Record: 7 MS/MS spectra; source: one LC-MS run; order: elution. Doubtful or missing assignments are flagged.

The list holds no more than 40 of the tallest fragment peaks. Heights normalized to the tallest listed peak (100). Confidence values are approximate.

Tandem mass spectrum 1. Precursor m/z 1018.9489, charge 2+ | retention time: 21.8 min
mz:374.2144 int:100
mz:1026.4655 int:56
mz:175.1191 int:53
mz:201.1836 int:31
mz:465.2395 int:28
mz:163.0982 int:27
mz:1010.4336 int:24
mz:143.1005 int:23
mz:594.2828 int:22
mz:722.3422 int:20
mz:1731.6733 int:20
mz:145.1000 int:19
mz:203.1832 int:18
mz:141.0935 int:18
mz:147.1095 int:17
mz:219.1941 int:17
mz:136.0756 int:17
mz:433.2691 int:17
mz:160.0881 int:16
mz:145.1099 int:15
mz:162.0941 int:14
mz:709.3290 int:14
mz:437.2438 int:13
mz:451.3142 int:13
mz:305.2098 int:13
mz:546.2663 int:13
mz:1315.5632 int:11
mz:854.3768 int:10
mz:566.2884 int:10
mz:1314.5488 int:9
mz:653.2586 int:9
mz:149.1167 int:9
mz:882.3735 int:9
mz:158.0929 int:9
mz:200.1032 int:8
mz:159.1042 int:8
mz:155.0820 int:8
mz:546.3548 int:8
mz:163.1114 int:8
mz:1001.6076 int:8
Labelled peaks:
y(1) +R 175.1191
y(3) +AQ 374.2144
y(5) +GD 546.2663
y(6) +Y 709.3290
y(9) +PGY 1026.4655
y(11) +C(+57.02)Q 1314.5488
b(1) +(+304.21)-C(+57.02) 465.2395
b(2) +E 594.2828
b(3) +Q 722.3422
b(4) +C(+57.02) 882.3735
b(5) +Q 1010.4336
y(1)-NH3 158.0929
y(7)-H2O 854.3768
a(1) 437.2438
a(2) 566.2884
int(PG) 155.0820
int(AQ) 200.1032
int(PGYYGD) 653.2586
imm Y 136.0756
whole tag 305.2098
y(11) M+1 1315.5632
Potential peptides:
* (+304.21)-C(+57.02)EQC(+57.02)QPGYYGDAQR isolated at M+1 [firm]
Modifications: an iTRAQ 8-plex tag on the N-terminus, carbamidomethylation on C1 and carbamidomethylation on C4 | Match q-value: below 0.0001

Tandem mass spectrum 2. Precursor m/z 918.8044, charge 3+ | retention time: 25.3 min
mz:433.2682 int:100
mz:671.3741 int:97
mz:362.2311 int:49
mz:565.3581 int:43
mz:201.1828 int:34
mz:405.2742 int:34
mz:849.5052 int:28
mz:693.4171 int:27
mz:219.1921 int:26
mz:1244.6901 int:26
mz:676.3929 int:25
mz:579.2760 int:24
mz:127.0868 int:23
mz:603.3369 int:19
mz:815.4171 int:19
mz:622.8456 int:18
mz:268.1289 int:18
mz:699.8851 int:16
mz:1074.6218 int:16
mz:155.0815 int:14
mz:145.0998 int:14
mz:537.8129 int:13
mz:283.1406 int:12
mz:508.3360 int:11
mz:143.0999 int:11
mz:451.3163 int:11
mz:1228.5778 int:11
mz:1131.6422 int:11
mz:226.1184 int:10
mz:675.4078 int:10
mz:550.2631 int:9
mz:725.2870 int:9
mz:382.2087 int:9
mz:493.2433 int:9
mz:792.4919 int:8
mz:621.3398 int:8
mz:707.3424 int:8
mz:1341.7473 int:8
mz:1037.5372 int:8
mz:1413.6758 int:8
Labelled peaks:
y(1) +K(+304.21) 451.3163
y(2) +G 508.3360
y(3) +G 565.3581
y(4) +Q 693.4171
y(5) +V 792.4919
y(6) +G 849.5052
y(8) +PQ 1074.6218
y(8)²⁺ 537.8129
y(9) +G 1131.6422
y(10) +P(+15.99) 1244.6901
y(10)²⁺ 622.8456
y(11) +P 1341.7473
y(11)²⁺ 671.3741
y(12)²⁺ +G 699.8851
b(1) +(+304.21)-G 362.2311
b(2) +A 433.2682
b(4) +P(+15.99)G 603.3369
b(6) +PD 815.4171
b(11) 1228.5778
b(13) +QG 1413.6758
y(4)-H2O 675.4078
y(4)-NH3 676.3929
a(2) 405.2742
int(GP-CO) 127.0868
int(GP) 155.0815
int(PQ) 226.1184
int(P(+15.99)GP) 268.1289
int(QGP) 283.1406
int(PQGV) 382.2087
int(PP(+15.99)GPQG) 550.2631
Potential peptides:
* (+304.21)-GAP(+15.99)GPDGNNGAQGPP(+15.99)GPQGVQGGK(+304.21) [fair]

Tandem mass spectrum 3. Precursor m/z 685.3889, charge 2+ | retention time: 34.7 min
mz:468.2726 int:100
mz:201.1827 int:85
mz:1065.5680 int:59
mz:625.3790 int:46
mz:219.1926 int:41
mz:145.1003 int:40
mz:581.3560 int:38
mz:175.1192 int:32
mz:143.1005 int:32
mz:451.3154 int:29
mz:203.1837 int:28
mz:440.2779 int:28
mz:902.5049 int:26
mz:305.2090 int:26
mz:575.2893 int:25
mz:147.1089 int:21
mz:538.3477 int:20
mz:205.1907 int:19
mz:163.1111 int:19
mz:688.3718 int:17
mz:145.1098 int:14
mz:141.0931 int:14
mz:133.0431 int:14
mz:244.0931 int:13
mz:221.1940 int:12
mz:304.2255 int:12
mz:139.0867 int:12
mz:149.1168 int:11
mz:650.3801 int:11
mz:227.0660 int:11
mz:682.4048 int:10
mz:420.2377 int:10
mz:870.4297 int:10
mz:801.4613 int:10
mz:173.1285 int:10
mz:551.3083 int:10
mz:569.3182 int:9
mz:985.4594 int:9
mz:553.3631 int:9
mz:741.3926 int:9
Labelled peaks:
y(1) +R 175.1192
y(6) 575.2893
y(7) +I 688.3718
y(8) +L 801.4613
y(9) +T 902.5049
b(1) +(+304.21)-Y 468.2726
b(2) +T 569.3182
b(3) +L 682.4048
b(2)-H2O 551.3083
a(1) 440.2779
Potential peptides:
* (+304.21)-YTLIGASGQR [firm]
Modifications: an iTRAQ 8-plex tag on the N-terminus | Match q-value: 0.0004

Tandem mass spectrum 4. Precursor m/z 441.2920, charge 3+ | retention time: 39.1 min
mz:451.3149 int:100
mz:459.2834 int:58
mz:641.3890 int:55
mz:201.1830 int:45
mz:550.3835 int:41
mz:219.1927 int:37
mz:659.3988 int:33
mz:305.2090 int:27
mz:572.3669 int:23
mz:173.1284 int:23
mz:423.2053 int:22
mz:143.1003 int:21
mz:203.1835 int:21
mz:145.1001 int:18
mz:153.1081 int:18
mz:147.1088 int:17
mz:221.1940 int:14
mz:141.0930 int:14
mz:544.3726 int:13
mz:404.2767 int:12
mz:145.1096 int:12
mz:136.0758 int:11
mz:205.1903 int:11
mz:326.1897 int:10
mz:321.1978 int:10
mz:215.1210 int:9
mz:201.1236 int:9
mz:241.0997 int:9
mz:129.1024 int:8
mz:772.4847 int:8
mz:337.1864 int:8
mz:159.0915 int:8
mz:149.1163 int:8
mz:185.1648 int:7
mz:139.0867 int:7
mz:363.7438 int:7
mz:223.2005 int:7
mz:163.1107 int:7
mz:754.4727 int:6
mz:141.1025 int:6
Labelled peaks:
y(1) +K(+304.21) 451.3149
y(2) +V 550.3835
b(2) +(+304.21)-PG 459.2834
b(3) +L 572.3669
b(4) +S 659.3988
b(5) +L 772.4847
b(4)-H2O 641.3890
b(5)-H2O 754.4727
a(3) 544.3726
int(LS-CO) 173.1284
int(LS) 201.1236
whole tag 305.2090
Potential peptides:
* (+304.21)-PGLSLVK(+304.21) [firm]
Modifications: an iTRAQ 8-plex tag on the N-terminus and an iTRAQ 8-plex tag on K7 | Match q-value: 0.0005

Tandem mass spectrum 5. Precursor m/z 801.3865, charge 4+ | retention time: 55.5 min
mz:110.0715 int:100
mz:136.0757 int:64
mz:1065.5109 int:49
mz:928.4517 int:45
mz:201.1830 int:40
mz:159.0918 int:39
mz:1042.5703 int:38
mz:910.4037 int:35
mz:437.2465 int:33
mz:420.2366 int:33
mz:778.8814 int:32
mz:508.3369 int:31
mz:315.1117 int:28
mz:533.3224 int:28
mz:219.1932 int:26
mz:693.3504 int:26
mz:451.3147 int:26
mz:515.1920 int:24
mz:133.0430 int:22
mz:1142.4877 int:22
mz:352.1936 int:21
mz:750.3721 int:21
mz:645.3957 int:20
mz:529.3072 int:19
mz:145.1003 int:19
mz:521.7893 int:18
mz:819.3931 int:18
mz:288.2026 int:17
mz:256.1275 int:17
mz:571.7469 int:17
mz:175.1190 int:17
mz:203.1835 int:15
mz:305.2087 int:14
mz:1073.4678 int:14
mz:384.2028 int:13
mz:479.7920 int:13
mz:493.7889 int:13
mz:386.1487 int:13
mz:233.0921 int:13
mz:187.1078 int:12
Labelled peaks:
y(1) +K(+304.21) 451.3147
y(2) +G 508.3369
y(3) +H 645.3957
y(6) +PWN 1042.5703
y(6)²⁺ 521.7893
y(11)²⁺ 778.8814
b(1) +(+304.21)-D 420.2366
b(2) +L 533.3224
b(3) +C(+57.02) 693.3504
b(4) +G 750.3721
b(5) +C(+57.02) 910.4037
b(6) +Y 1073.4678
b(7)-H2O 1142.4877
int(SV) 187.1078
int(PGC(+57.02)) 315.1117
int(PGC(+57.02)A) 386.1487
int(PGC(+57.02)AE) 515.1920
imm H 110.0715
imm C(cam) 133.0430
imm Y 136.0757
imm W 159.0918
whole tag 305.2087
Potential peptides:
* (+304.21)-DLC(+57.02)GC(+57.02)YSVSSVLPGC(+57.02)AEPWNHGK(+304.21) isolated at M+1 [firm]
Modifications: an iTRAQ 8-plex tag on the N-terminus, carbamidomethylation on C3, carbamidomethylation on C5, carbamidomethylation on C15 and an iTRAQ 8-plex tag on K23 | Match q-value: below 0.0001

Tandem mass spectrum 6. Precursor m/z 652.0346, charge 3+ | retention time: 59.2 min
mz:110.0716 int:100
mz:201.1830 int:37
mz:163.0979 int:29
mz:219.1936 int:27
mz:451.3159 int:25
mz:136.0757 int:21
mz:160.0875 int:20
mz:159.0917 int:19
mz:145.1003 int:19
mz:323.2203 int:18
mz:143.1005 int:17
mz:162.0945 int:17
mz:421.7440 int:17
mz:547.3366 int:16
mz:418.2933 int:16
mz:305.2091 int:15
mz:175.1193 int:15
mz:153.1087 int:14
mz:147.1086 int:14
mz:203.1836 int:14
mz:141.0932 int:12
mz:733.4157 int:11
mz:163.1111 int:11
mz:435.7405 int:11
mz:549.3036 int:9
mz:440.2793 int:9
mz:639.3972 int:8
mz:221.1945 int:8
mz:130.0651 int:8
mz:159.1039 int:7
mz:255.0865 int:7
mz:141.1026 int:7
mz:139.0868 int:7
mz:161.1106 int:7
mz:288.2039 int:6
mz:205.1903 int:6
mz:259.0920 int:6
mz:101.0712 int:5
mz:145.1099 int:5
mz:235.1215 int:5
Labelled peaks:
y(1) +K(+304.21) 451.3159
y(3) +ST 639.3972
b(1) +(+304.21)-I 418.2933
b(2) +E 547.3366
b(3) +W 733.4157
b(4)²⁺ +H 435.7405
b(6)²⁺ +LN 549.3036
imm H 110.0716
imm W 159.0917
whole tag 305.2091
Potential peptides:
* (+304.21)-IEWHLNAFSTK(+304.21) [firm]
Modifications: an iTRAQ 8-plex tag on the N-terminus and an iTRAQ 8-plex tag on K11 | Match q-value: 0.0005

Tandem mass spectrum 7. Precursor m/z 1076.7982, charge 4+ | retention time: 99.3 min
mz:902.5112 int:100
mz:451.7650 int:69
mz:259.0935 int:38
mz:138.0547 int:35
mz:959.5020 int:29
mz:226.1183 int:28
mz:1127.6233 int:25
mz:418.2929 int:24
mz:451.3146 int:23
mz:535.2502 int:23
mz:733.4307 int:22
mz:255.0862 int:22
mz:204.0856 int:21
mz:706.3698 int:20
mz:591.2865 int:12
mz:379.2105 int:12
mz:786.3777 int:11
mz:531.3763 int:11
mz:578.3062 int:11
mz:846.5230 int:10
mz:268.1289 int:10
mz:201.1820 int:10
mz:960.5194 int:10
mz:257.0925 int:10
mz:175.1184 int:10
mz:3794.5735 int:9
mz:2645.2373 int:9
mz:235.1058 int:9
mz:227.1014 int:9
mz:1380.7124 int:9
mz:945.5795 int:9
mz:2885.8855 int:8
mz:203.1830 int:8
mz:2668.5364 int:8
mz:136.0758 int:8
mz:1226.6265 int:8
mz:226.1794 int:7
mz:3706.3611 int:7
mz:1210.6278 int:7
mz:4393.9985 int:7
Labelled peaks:
y(1) +K(+304.21) 451.3146
y(5) 902.5112
y(5)²⁺ 451.7650
y(7) +PQ 1127.6233
b(3) +(+304.21)-TGD 578.3062
b(5) +AG 706.3698
b(8) +PVG 959.5020
b(11) +PP(+15.99)G 1226.6265
int(AGP) 226.1183
int(GPP(+15.99)) 268.1289
int(P(+15.99)P(+15.99)GPPG) 535.2502
Potential peptides:
* (+304.21)-TGDAGPVGPP(+15.99)GP(+15.99)P(+15.99)GPPGPPGPPSAGFDFSFLPQPPQEK(+304.21) [speculative]
* (+304.21)-TGDAGPVGPPGP(+15.99)P(+15.99)GPP(+15.99)GPPGPPSAGFDFSFLPQPPQEK(+304.21) [speculative]
* (+304.21)-TGDAGPVGPPGP(+15.99)P(+15.99)GPPGPP(+15.99)GPPSAGFDFSFLPQPPQEK(+304.21) [speculative]
* (+304.21)-TGDAGPVGP(+15.99)PGPP(+15.99)GPP(+15.99)GPPGPPSAGFDFSFLPQPPQEK(+304.21) [speculative]

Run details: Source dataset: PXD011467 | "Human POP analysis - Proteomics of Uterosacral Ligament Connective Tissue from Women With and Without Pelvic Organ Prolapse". The sample was obtained from Homo sapiens. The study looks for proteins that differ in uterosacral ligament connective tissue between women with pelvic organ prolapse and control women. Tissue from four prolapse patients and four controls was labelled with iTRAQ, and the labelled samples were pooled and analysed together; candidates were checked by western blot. The sample: material: uterosacral ligament connective tissue. Proteins were digested with trypsin. Source instrument: Q Exactive.